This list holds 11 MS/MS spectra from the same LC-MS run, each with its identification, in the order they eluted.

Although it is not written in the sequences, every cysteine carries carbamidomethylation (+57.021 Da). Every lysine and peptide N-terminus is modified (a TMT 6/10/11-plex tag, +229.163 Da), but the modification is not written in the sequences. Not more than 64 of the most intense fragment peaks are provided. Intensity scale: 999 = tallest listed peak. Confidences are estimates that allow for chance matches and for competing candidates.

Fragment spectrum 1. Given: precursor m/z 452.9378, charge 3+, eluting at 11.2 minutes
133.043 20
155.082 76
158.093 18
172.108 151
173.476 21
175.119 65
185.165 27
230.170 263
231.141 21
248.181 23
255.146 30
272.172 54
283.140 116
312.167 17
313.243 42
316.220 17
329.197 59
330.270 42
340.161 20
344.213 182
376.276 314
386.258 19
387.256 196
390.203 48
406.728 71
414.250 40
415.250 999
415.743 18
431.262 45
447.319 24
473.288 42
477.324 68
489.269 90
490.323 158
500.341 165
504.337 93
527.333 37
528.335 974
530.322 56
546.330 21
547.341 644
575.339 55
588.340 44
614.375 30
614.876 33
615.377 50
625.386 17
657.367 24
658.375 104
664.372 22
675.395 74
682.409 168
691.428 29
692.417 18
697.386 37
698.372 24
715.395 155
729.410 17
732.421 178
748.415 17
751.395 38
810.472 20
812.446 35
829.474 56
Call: NALPGQGNK, probability 0.99
Peak assignments: 155.082 internal PG, 230.170 intact tag, 283.140 internal PGQ, 316.220 a1, 340.161 internal PGQG, 344.213 b1, 376.276 y1, 387.256 a2, 406.728 y6-NH3^2, 415.250 b2, 473.288 y2-NH3, 490.323 y2, 500.341 a3, 528.335 b3, 547.341 y3, 625.386 b4, 658.375 y4-NH3, 675.395 y4, 682.409 b5, 715.395 y5-NH3, 732.421 y5, 810.472 b6, 812.446 y6-NH3, 829.474 y6

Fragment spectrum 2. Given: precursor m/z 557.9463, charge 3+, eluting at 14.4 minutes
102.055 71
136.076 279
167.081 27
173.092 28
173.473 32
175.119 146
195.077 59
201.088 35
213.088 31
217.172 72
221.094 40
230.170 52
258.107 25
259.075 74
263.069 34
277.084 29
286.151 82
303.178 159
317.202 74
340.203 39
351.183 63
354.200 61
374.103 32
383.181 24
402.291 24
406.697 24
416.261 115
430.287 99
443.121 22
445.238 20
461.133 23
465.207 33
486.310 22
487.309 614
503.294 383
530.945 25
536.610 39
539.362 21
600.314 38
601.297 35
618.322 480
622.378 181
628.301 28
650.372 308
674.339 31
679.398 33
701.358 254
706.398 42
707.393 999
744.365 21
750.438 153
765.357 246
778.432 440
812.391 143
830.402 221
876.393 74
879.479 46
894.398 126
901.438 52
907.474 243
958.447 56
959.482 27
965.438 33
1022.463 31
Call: SLGYGAEM[Oxidation]DSIQR, probability 0.99
Peak assignments: 102.055 imm. E, 136.076 imm. Y, 173.092 internal AE-CO, 175.119 y1, 201.088 internal AE, 221.094 internal GY, 230.170 intact tag, 258.107 internal GAE, 259.075 internal EM[Oxidation]-H2O, 263.069 internal M[Oxidation]D, 277.084 internal EM[Oxidation], 286.151 y2-NH3, 303.178 y2, 317.202 b1, 351.183 y6-CH4SO^2, 383.181 y6^2, 402.291 a2, 416.261 y3, 430.287 b2, 487.309 b3, 503.294 y4, 536.610 precursor-CH4SO^3, 600.314 y5-H2O, 601.297 y5-NH3, 618.322 y5, 622.378 a4, 650.372 b4, 679.398 a5, 701.358 y6-CH4SO, 707.393 b5, 750.438 a6, 765.357 y6, 778.432 b6, 830.402 y7-CH4SO, 876.393 y7-H2O, 879.479 a7, 894.398 y7, 901.438 y8-CH4SO, 907.474 b7, 965.438 y8, 1022.463 y9

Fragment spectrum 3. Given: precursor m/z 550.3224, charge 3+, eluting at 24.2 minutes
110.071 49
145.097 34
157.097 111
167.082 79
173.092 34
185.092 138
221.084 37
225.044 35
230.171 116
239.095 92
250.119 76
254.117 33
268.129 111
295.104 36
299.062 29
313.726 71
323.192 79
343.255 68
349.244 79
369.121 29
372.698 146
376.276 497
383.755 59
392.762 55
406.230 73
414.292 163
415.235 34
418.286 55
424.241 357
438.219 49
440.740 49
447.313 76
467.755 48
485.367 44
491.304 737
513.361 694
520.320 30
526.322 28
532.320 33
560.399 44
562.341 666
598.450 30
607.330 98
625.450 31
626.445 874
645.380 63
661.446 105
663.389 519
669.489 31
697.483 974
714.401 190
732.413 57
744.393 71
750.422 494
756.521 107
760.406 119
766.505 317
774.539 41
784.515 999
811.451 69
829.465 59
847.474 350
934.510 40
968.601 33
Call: YVDHMITLAK, probability 0.90
Peak assignments: 110.071 imm. H, 230.171 intact tag, 372.698 b4^2, 376.276 y1, 438.219 b5^2, 447.313 y2, 560.399 y3, 607.330 b3, 661.446 y4, 744.393 b4, 756.521 y5-H2O

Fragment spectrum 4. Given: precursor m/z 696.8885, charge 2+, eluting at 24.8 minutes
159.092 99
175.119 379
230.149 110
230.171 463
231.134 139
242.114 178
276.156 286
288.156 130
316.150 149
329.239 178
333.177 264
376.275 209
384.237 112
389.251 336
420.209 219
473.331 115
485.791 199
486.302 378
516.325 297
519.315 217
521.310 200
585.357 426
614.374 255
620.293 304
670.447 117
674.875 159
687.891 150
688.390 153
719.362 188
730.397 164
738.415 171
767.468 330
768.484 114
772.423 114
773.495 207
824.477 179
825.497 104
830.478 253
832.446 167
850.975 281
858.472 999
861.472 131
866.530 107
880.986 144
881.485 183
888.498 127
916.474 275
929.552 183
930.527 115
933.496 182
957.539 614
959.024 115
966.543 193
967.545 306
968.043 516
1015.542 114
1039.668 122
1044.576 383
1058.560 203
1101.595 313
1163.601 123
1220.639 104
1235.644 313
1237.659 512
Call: SGMDVITLATR, probability 0.90
Peak assignments: 175.119 y1, 230.171 intact tag, 620.293 b4, 687.891 precursor-H2O^2, 688.390 precursor-H2O^2 13C, 719.362 b5, 773.495 y7, 832.446 b6, 933.496 b7, 1058.560 y10-H2O

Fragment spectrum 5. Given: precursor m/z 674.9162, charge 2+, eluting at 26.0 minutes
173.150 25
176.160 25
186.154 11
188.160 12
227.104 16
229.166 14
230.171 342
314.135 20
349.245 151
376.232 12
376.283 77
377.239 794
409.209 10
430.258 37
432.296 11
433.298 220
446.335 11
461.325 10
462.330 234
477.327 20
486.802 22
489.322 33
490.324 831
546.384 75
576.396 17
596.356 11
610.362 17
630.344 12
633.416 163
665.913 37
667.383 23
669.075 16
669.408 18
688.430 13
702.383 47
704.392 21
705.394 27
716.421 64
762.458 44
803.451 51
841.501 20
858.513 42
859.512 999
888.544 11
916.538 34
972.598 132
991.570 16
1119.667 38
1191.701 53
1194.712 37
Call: FIPESIGK, probability 0.99
Peak assignments: 227.104 internal PE, 230.171 intact tag, 314.135 internal PES, 349.245 a1, 377.239 b1, 430.258 y6^2, 433.298 y2, 462.330 a2, 486.802 y7^2, 490.324 b2, 546.384 y3, 633.416 y4, 665.913 precursor-H2O^2, 688.430 a4, 716.421 b4, 762.458 y5, 803.451 b5, 841.501 y6-H2O, 859.512 y6, 888.544 a6, 916.538 b6, 972.598 y7

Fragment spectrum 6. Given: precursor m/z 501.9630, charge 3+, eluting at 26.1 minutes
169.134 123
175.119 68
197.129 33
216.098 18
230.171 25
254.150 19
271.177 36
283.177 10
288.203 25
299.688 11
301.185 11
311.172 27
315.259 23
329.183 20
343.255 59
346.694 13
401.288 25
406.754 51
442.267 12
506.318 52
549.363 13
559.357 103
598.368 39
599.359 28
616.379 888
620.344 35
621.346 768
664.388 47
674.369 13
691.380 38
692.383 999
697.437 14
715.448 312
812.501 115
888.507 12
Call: IYDAPVGGTLLR, probability 0.99
Peak assignments: 169.134 internal PV-CO, 175.119 y1, 197.129 internal PV, 216.098 internal GGT, 230.171 intact tag, 254.150 internal PVG, 271.177 y2-NH3, 288.203 y2, 299.688 y6-H2O^2, 311.172 internal PVGG, 315.259 a1, 329.183 internal GGTL, 343.255 b1, 401.288 y3, 406.754 y8^2, 506.318 b2, 559.357 y5, 598.368 y6-H2O, 616.379 y6, 621.346 b3, 664.388 a4, 674.369 b4-H2O, 692.383 b4, 697.437 y7-H2O, 715.448 y7, 812.501 y8, 888.507 b6

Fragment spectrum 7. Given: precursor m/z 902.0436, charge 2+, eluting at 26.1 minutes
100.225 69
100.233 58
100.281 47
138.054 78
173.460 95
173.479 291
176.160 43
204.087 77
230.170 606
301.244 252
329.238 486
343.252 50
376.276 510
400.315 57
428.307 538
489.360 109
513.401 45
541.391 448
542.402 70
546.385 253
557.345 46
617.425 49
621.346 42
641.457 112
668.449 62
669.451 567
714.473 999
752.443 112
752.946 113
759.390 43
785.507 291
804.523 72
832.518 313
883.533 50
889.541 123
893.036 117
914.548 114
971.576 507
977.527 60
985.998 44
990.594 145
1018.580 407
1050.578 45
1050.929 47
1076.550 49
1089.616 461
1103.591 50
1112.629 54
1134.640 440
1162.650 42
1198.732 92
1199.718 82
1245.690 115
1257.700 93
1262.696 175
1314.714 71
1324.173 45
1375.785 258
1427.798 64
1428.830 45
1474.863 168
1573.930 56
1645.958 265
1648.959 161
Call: VVLQYGEAPAGIK, probability 0.99
Peak assignments: 230.170 intact tag, 301.244 a1, 329.238 b1, 376.276 y1, 400.315 a2, 428.307 b2, 489.360 y2, 513.401 a3, 541.391 b3, 546.385 y3, 617.425 y4, 641.457 a4, 669.451 b4, 714.473 y5, 785.507 y6, 804.523 a5, 832.518 b5, 889.541 b6, 893.036 precursor-H2O^2, 914.548 y7, 971.576 y8, 1018.580 b7, 1089.616 b8, 1134.640 y9, 1245.690 y10-NH3, 1257.700 b10, 1262.696 y10, 1314.714 b11, 1375.785 y11, 1427.798 b12, 1474.863 y12

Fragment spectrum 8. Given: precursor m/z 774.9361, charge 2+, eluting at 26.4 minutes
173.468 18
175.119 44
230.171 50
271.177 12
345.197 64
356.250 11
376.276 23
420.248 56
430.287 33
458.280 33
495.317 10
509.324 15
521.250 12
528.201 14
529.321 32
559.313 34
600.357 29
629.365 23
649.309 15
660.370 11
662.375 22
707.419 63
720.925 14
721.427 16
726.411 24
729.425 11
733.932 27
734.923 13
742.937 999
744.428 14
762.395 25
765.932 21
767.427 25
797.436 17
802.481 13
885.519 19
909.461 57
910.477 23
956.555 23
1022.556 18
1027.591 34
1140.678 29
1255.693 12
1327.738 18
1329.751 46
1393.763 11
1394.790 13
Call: DIAAM[Oxidation]NLTSVLR, probability 0.90
Peak assignments: 175.119 y1, 230.171 intact tag, 271.177 y2-NH3, 345.197 b1, 430.287 a2, 458.280 b2, 529.321 b3, 600.357 b4, 742.937 precursor-CH4SO^2, 765.932 precursor-H2O^2, 797.436 b6-CH4SO, 802.481 y7, 885.519 y8-CH4SO, 956.555 y9-CH4SO, 1027.591 y10-CH4SO, 1140.678 y11-CH4SO

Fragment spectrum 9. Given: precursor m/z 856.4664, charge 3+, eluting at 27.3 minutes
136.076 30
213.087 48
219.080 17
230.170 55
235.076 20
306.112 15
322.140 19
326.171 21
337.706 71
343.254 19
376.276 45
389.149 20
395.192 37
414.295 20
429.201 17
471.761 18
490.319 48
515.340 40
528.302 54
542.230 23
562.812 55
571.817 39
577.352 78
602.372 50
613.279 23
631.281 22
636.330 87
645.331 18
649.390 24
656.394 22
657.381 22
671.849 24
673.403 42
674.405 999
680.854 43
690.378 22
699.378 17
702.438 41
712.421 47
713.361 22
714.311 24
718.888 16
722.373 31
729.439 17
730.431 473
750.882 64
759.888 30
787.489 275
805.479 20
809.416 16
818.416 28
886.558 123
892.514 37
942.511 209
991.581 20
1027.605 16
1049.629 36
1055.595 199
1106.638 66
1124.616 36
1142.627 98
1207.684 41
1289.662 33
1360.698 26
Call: LATSQPDLSM[Oxidation]ATGYVIPSNK, probability 0.99
Peak assignments: 136.076 imm. Y, 213.087 internal PD, 219.080 internal M[Oxidation]A, 230.170 intact tag, 235.076 internal SM[Oxidation], 306.112 internal SM[Oxidation]A, 322.140 internal TGY, 326.171 internal PDL, 337.706 y4^2, 343.254 b1, 376.276 y1, 414.295 b2, 490.319 y2, 515.340 b3, 577.352 y3, 602.372 b4, 631.281 internal PDLSM[Oxidation]A, 656.394 y4-H2O, 657.381 y4-NH3, 674.405 y4, 702.438 a5, 712.421 b5-H2O, 730.431 b5, 787.489 y5, 886.558 y6, 942.511 b7, 1027.605 a8, 1049.629 y7, 1055.595 b8, 1106.638 y8, 1124.616 b9-H2O, 1142.627 b9, 1207.684 y9, 1289.662 b10, 1360.698 b11

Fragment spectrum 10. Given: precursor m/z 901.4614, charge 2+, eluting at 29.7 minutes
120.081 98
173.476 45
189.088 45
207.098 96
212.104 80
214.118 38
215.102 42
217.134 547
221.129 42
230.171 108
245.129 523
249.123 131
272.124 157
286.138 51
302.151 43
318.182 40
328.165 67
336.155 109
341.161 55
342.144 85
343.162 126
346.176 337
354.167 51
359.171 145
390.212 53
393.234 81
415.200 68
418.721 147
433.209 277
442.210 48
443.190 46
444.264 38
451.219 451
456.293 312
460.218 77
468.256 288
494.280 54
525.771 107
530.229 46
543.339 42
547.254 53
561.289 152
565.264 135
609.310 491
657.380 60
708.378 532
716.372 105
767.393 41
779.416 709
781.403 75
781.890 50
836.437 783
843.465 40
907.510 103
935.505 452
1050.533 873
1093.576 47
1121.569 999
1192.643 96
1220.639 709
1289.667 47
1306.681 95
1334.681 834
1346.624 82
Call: DVVNWICDDPAIR, probability 0.90
Peak assignments: 230.171 intact tag, 444.264 b2, 456.293 y4, 543.339 b3, 657.380 b4, 843.465 b5, 1346.624 b9

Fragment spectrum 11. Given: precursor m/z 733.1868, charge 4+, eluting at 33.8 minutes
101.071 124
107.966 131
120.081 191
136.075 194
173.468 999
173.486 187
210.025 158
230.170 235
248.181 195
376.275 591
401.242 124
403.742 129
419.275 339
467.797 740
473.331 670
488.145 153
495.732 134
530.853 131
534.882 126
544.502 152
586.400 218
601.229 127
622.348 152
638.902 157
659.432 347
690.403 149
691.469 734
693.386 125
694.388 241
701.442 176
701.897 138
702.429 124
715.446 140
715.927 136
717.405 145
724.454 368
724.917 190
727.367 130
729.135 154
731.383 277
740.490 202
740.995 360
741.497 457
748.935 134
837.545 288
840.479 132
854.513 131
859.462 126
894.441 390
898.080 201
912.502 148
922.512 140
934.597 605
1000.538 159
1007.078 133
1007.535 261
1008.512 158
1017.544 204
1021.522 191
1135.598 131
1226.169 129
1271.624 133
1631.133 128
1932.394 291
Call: SLEDGYLQSQVVPLLKPVEK, probability 0.90
Peak assignments: 101.071 imm. Q, 136.075 imm. Y, 230.170 intact tag, 376.275 y1, 586.400 y6^2, 691.469 y8^2, 701.442 y4, 731.383 b5, 740.995 y9^2, 741.497 y9^2 13C, 894.441 b6, 898.080 y12^2, 1007.535 b7, 1135.598 b8

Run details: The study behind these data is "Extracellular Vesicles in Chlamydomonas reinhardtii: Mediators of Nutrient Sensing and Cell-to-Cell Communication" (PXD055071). Derived from Chlamydomonas reinhardtii. Recorded for this sample: material: extracellular vesicles from culture medium. The peptides come from proteins digested with trypsin. The fragmentation method was HCD, and the measurements were made on Orbitrap Fusion.